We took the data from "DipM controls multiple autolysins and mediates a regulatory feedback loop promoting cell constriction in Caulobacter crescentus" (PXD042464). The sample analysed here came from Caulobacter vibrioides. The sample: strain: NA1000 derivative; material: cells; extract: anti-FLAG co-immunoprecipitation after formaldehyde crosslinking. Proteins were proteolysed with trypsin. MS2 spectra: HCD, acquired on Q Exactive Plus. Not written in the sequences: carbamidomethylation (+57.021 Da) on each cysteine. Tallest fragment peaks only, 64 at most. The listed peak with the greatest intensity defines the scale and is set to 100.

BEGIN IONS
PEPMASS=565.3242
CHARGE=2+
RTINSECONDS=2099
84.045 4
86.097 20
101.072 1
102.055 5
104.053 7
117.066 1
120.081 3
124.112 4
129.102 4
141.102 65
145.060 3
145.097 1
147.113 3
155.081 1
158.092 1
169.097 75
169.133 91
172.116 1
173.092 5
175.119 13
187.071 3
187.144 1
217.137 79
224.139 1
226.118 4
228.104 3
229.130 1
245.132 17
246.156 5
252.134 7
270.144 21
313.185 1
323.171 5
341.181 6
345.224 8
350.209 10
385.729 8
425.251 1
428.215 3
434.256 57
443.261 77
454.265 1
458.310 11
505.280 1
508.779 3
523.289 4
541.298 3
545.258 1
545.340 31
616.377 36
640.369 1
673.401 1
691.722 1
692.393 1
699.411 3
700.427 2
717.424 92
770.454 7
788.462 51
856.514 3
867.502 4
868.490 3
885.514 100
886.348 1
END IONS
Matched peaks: y1 +R at 175.119; y2 +A at 246.156; y3 +V at 345.224; y4 +L at 458.310; y5 +S at 545.340; y6 +A at 616.377; y7 +T at 717.424; y8 +A at 788.462; y9 +P at 885.514; y9++ at 443.261; y10++ +M at 508.779; b2 +LM at 245.132; y1-NH3 at 158.092; y2-NH3 at 229.130; y7-H2O at 699.411; y7-H2O++ at 350.209; y8-H2O at 770.454; y8-H2O++ at 385.729; y9-H2O at 867.502; y9-NH3 at 868.490; y9-H2O++ at 434.256; a2 at 217.137; internal-PA-CO at 141.102; internal-AT-CO at 145.097; internal-AT-H2O at 155.081; internal-PA at 169.097; internal-AT at 173.092; internal-PAT-H2O at 252.134; internal-PAT at 270.144; internal-PATA at 341.181; internal-PATAS at 428.215; internal-PATASL at 541.298; imm L/I at 86.097; imm M at 104.053
ID: LMPATASLVAR (0.99)
Mods: none; Precursor error: +1.2 ppm; Intensity explained: 84%; Cleavages seen: 10 of 10; Taxon: Caulobacter vibrioides; Termini: one end was not made by the enzyme; Order taken from the database: none